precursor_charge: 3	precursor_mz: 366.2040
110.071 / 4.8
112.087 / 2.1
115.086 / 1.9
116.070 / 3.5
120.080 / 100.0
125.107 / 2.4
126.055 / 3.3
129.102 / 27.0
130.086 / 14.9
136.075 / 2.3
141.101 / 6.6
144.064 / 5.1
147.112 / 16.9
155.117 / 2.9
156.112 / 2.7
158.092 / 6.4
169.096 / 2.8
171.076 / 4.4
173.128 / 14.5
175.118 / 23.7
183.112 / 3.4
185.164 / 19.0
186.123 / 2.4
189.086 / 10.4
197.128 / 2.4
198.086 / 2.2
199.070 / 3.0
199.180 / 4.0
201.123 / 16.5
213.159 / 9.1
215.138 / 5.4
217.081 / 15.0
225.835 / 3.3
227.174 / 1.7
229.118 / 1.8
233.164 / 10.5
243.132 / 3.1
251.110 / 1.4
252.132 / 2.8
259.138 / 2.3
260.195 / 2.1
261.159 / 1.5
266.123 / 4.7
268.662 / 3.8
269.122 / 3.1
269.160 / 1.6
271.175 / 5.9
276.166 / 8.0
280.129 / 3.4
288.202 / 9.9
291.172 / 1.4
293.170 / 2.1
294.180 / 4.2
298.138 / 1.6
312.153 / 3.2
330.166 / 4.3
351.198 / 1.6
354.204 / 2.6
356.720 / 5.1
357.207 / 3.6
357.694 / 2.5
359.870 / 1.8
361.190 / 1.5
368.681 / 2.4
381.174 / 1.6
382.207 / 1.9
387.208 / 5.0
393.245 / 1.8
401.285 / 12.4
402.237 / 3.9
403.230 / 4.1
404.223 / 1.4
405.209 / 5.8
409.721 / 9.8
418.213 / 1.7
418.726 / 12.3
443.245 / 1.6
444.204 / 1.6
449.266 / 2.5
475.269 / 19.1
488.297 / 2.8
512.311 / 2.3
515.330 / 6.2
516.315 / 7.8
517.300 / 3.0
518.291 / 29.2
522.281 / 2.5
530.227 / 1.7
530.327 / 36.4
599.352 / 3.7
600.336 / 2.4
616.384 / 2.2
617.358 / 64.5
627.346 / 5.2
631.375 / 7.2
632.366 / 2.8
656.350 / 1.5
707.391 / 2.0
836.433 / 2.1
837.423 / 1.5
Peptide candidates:
1. FLEK(cam)EVFK	fair, 70%
2. FLE(cam)KEVFK	speculative, 10%
3. FLEKE(cam)VFK	speculative, 10%
From protein: Protein polybromo-1 (PBRM1, Q86U86); Position in protein: 1012-1019; Protein's organism: Homo sapiens; Precursor neutral mass: 1095.590 Da
Fragment matches (first sequence): immonium F 120.080, y1-H2O 129.102, y7++ 475.269, y1 147.112, y1-NH3 130.086, y6++ 418.726, a2 233.164, y6-H2O++ 409.721, y2 294.180, y5++ 354.204, y3++ 197.128, y3 393.245, internal EK(cam)E 444.204, b2 261.159

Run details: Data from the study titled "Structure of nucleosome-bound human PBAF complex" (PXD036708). Origin (species): Homo sapiens. The sample: strain: Expi293F; material: purified recombinant PBAF complex bound to acetylated nucleosome; treatment: DSS cross-linking with ADP-BeF3. The protease used was trypsin. Fragmentation: HCD; instrument: Q Exactive.